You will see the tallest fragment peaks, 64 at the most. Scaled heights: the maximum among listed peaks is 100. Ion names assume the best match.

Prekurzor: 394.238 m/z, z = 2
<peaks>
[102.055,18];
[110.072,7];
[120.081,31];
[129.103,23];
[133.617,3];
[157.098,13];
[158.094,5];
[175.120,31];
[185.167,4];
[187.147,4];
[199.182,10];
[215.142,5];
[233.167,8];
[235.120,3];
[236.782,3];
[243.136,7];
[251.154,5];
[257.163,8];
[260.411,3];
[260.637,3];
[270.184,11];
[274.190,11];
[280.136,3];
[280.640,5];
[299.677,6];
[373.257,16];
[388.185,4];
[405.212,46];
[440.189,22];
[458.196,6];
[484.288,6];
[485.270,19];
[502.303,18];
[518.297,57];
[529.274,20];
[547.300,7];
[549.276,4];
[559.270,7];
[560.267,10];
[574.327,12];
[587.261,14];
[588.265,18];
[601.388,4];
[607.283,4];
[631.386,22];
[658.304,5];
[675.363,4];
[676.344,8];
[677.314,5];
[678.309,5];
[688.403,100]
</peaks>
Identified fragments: y1 = 175.120; y3 = 405.212; y4 = 518.297; y5 = 631.386; y6 = 688.403; b2 = 157.098; b3 = 270.184; y1-NH3 = 158.094; y3-NH3 = 388.185; a2 = 129.103; internal IT-CO = 187.147; internal IT = 215.142; immonium E = 102.055
Top candidate: VGLITER, probability 99%
Modified residues: none
Elemental formula: C34H62N10O11
Theoretical neutral mass: 786.4600 Da
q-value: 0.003
Precursor neutral mass: 786.461 Da
Peptide ends: one end was not made by the enzyme

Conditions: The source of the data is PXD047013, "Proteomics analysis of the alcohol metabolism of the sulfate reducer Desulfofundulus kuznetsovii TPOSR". The material is from Desulfofundulus sp. TPOSR. Sample conditions: strain: TPOSR (DSM 110707); genome: GCF_011393055.1; material: cells; treatment: methanol (20 mM) as electron donor; time: mid-exponential phase. Cleavage enzyme: trypsin. Acquisition: HCD on Orbitrap Exploris 480.